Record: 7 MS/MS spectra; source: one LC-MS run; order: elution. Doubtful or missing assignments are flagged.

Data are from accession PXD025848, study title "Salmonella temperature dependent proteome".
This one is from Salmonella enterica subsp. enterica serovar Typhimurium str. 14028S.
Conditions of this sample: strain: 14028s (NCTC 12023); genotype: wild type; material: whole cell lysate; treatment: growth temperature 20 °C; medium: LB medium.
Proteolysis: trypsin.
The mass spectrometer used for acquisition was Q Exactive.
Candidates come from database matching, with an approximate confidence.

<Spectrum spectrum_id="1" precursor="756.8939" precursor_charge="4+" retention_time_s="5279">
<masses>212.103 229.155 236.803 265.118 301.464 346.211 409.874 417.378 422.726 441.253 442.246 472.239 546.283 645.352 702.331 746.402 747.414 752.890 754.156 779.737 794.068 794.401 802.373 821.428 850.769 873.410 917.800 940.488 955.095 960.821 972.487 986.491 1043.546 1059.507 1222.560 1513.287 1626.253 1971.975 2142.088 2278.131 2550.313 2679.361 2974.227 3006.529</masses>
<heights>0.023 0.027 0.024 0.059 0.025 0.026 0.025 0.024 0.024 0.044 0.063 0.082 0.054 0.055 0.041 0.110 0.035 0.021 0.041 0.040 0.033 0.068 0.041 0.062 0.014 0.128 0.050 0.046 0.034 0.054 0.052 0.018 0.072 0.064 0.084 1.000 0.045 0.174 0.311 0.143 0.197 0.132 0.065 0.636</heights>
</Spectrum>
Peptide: LADDDRVLTSGGRVLC[Carbamidomethyl]ATALGHTVAEAQK
Assignment confidence: probable
Labelled peaks: y3 at 346.211 | y5 at 546.283 | y6 at 645.352 | y7 at 746.402 | y9 at 940.488 | b19 at 1971.975 | b19(2+) at 986.491 | b21 at 2142.088 | b23(3+) at 794.068 | b25 at 2550.313 | b25(3+) at 850.769 | b26 at 2679.361 | b23(3+) M+1 at 794.401

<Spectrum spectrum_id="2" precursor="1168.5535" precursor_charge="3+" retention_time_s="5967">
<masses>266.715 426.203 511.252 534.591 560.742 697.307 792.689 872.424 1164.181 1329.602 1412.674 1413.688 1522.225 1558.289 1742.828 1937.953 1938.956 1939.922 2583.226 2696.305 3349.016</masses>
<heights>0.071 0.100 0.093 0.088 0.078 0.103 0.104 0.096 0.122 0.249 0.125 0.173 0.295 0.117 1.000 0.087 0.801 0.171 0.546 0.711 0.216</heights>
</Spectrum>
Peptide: STTTASMQINLNSTDPVPSKTPFSVSDADSYNK
Assignment confidence: probable
Labelled peaks: y4 at 511.252 | y6 at 697.307 | y12 at 1329.602 | y16 at 1742.828 | y18 at 1938.956 | y24 at 2583.226 | y25 at 2696.305 | y26(2+) at 1412.674

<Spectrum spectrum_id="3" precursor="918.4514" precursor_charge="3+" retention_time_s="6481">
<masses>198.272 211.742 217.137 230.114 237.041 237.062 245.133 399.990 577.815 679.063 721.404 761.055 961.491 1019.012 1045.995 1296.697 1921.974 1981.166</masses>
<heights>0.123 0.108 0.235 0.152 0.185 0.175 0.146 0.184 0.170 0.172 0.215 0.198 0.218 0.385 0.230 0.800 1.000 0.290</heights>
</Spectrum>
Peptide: MLMNNLDPDVAENPHELVVYGGIGR
Assignment confidence: uncertain
Labelled peaks: y7 at 721.404 | y12 at 1296.697 | y18 at 1921.974 | y18(2+) at 961.491 | y19(2+) at 1019.012 | b2 at 245.133 | a2 at 217.137

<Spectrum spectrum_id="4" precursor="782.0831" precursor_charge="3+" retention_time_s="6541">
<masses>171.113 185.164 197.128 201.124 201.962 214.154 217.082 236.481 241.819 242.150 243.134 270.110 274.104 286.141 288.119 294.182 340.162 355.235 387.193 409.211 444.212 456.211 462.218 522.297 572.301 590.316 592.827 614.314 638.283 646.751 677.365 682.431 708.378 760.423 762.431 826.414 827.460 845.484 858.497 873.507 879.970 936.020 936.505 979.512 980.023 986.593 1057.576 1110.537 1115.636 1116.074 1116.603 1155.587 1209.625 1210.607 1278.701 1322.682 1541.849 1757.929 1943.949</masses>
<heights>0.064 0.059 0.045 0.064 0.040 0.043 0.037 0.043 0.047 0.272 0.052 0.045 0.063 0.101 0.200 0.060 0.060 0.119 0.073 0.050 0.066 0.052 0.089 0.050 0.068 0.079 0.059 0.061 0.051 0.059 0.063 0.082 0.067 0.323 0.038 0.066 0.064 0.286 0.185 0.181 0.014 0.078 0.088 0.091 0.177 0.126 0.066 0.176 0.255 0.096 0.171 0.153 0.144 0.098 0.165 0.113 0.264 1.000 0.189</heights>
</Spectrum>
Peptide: LGDTSLSEGLEQQLLGLKEGEK
Assignment confidence: secure
Labelled peaks: y4 at 462.218 | y5 at 590.316 | y7 at 760.423 | y8 at 873.507 | y9 at 986.593 | y14 at 1541.849 | y16 at 1757.929 | y17(2+) at 936.020 | y21(2+) at 1116.074 | b2 at 171.113 | b3 at 286.141 | b4 at 387.193 | y4-H2O at 444.212 | y5-H2O at 572.301 | y12-H2O(2+) at 677.365 | y14-H2O(2+) at 762.431 | b5-H2O at 456.211 | internal-SL at 201.124 | internal-QL-CO at 214.154 | internal-DT at 217.082 | internal-QL at 242.150 | internal-LE at 243.134 | internal-GDT at 274.104 | internal-QLL at 355.235
Probably mixed in: TGELYAYMHYGVTPDILTTAK (3+), giving b3 at 288.119 | y8 at 858.497 | y11 at 1115.636 | y12 at 1278.701

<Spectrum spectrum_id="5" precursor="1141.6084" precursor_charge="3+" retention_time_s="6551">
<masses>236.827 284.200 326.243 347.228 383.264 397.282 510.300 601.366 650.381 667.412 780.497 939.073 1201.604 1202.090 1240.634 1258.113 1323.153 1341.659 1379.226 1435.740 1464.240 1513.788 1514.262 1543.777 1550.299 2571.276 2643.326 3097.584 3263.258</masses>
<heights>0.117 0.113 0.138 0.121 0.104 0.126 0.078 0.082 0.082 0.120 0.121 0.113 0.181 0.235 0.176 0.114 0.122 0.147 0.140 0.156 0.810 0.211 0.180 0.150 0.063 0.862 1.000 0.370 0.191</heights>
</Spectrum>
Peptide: ILVAVGNIAGISSVDDQVKTTTPAAESQFYTVK
Assignment confidence: probable
Labelled peaks: y3 at 347.228 | y4 at 510.300 | y11 at 1240.634 | y12 at 1341.659 | y14 at 1543.777 | y22(2+) at 1201.604 | y23(2+) at 1258.113 | y25 at 2643.326 | y27(2+) at 1435.740 | y28(2+) at 1464.240 | y29(2+) at 1513.788 | y30 at 3097.584 | b3 at 326.243 | b4 at 397.282 | b7 at 667.412 | b8 at 780.497 | b7-NH3 at 650.381 | internal-LVA at 284.200 | internal-LVAV at 383.264

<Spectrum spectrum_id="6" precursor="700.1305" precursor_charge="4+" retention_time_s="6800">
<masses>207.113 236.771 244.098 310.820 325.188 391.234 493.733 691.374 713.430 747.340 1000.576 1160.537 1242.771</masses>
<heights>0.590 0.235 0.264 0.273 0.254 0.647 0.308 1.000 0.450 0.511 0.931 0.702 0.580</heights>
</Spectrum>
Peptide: AYVEHFIQGDPDLAKLPVLSAAAPFK
Assignment confidence: uncertain
Labelled peaks: y3 at 391.234 | y7 at 691.374 | y10 at 1000.576 | y14(2+) at 713.430 | b6 at 747.340 | b10 at 1160.537 | a2 at 207.113

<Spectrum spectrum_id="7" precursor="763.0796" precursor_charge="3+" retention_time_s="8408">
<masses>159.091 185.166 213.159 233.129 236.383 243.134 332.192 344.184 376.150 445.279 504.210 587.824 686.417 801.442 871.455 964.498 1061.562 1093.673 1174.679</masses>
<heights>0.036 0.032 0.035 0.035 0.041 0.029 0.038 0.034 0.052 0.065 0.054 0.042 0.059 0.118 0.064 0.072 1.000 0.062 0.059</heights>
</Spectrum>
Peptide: VLWTLEELELPYDQILAGGK
Assignment confidence: probable
Labelled peaks: y4 at 332.192 | y5 at 445.279 | y7 at 686.417 | y8 at 801.442 | y9 at 964.498 | y10 at 1061.562 | y11(2+) at 587.824 | b2 at 213.159 | b7 at 871.455 | a2 at 185.166 | internal-LE at 243.134 | internal-PYD at 376.150 | internal-PYDQ at 504.210 | imm W at 159.091